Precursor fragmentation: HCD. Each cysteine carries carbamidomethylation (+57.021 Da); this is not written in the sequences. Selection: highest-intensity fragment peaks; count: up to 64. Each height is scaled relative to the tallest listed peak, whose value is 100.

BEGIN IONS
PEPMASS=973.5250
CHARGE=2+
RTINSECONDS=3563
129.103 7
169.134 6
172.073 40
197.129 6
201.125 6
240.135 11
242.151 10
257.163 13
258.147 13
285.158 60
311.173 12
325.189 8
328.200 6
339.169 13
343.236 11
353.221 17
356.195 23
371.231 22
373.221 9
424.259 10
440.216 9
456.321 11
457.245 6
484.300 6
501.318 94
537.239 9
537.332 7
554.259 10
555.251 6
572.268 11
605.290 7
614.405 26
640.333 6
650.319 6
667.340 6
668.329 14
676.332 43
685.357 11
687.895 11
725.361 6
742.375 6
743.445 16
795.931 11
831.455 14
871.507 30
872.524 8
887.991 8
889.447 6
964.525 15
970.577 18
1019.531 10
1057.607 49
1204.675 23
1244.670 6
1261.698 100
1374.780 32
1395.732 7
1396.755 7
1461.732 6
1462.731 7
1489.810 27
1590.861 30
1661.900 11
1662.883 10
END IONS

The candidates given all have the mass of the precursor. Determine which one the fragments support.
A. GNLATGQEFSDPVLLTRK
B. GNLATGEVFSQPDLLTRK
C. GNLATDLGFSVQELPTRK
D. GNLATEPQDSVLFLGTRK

Answer: C
In terms of matched b and y ions, the counts are 10 for A, 15 for B, 24 for C and 10 for D.

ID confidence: very strong, 99%
Peak annotations: y(4) at 501.318, y(5) at 614.405, y(6) at 743.445, y(7) at 871.507, y(8) at 970.577, y(9) at 1057.607, y(10) at 1204.675, y(11) at 1261.698, y(12) at 1374.780, y(12)^2 at 687.895, y(13) at 1489.810, y(14) at 1590.861, y(14)^2 at 795.931, y(15) at 1661.900, y(15)^2 at 831.455, y(16)^2 at 887.991, b(2) at 172.073, b(3) at 285.158, b(4) at 356.195, b(5) at 457.245, b(6) at 572.268, b(7) at 685.357, b(8) at 742.375, b(9) at 889.447, y(1)-H2O at 129.103, y(11)-NH3 at 1244.670, b(4)-NH3 at 339.169, b(5)-NH3 at 440.216, b(6)-H2O at 554.259, b(6)-NH3 at 555.251, b(7)-H2O at 667.340, b(7)-NH3 at 668.329, a(3) at 257.163, a(4) at 328.200, parent-H2O^2 at 964.525